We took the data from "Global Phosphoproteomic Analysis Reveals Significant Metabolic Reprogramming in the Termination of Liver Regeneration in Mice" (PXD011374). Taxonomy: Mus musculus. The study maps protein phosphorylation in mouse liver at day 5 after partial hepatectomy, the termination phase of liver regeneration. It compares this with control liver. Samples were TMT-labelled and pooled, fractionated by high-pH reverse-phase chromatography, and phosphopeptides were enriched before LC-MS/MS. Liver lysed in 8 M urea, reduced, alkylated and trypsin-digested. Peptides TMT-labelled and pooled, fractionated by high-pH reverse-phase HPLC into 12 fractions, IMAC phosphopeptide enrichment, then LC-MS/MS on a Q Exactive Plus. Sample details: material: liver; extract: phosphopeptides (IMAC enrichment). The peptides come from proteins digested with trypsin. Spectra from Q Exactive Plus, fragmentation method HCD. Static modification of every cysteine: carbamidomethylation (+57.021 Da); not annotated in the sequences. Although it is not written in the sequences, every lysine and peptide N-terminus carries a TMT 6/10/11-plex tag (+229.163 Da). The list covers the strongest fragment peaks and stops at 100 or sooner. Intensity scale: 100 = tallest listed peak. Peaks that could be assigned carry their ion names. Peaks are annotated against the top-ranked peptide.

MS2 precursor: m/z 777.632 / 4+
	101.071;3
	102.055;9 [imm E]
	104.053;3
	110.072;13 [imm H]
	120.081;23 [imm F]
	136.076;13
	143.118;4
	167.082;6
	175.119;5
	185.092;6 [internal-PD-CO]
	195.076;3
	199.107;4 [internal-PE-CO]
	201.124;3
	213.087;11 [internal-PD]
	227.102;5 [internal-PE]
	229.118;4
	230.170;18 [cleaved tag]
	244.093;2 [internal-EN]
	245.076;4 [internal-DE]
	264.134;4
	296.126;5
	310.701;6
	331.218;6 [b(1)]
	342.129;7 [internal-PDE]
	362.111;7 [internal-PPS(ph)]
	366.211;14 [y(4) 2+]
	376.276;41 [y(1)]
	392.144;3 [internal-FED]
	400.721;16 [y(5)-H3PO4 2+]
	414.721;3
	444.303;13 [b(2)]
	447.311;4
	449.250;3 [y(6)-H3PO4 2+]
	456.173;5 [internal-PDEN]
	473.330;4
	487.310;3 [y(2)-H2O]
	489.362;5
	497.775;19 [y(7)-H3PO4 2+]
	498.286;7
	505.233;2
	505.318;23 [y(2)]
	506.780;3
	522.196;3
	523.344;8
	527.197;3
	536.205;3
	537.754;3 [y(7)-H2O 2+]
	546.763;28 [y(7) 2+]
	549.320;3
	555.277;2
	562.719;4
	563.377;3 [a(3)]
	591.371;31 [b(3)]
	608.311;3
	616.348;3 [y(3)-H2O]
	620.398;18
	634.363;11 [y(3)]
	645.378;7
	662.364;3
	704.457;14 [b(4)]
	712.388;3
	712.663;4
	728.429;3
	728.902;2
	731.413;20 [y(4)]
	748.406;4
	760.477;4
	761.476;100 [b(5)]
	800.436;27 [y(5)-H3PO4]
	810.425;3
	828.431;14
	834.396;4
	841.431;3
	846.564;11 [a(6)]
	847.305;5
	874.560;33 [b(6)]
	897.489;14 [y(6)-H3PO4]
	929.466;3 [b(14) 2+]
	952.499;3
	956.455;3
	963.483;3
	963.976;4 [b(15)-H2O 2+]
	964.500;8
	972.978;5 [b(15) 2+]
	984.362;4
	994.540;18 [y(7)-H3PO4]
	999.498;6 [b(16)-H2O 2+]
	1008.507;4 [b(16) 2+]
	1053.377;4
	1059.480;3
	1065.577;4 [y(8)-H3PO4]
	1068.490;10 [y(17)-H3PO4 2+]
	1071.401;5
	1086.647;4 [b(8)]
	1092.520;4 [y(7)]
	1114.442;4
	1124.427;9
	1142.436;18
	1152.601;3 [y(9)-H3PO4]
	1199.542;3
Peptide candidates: {"TLFLGIPDENFEDHSAPPS(ph)PEEK": "99%"}
Modified residues: phosphorylation on S19
Calculated monoisotopic mass: 3106.4942 Da
Matched intensity: 70%
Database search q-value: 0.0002
Source protein: Mitogen-activated protein kinase kinase kinase 5 (Map3k5, O35099)
Location: 1022-1044
Measured neutral mass: 3106.499 Da